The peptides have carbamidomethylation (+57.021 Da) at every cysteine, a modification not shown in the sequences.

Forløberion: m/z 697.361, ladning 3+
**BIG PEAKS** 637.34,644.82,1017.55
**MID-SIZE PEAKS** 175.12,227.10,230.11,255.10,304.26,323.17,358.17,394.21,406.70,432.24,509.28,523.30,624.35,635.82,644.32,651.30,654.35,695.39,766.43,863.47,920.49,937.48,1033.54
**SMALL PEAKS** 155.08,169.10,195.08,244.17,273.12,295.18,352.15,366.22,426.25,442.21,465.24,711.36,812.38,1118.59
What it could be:
  TQQLSANSAATPGPAATPPGPR, probability 0.99
PTMs: none
Monoisotopic mass: 2089.0552 Da
Matched intensity: 57%
Backbone bonds with an ion: 12 of 21
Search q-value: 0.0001
Protein: MIF4G domain-containing protein (TGGT1_254940, S7W271)
Protein's organism: Toxoplasma gondii
Peaks accounted for: 155.08 int(PG) | 169.10 int(PA) | 175.12 y1 | 230.11 b2 | 273.12 int(SAN) | 323.17 int(PGPA) | 358.17 b3 | 394.21 int(PGPAA) | 426.25 y4 | 432.24 y9++ | 509.28 y11++ | 523.30 y5 | 624.35 y6 | 695.39 y7 | 766.43 y8 | 863.47 y9 | 920.49 y10 | 1017.55 y11 | 1118.59 y12

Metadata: Taxon: Toxoplasma gondii GT1. Recorded for this sample: material: tachyzoites. Proteolysis was carried out with trypsin. Instrument | Q Exactive.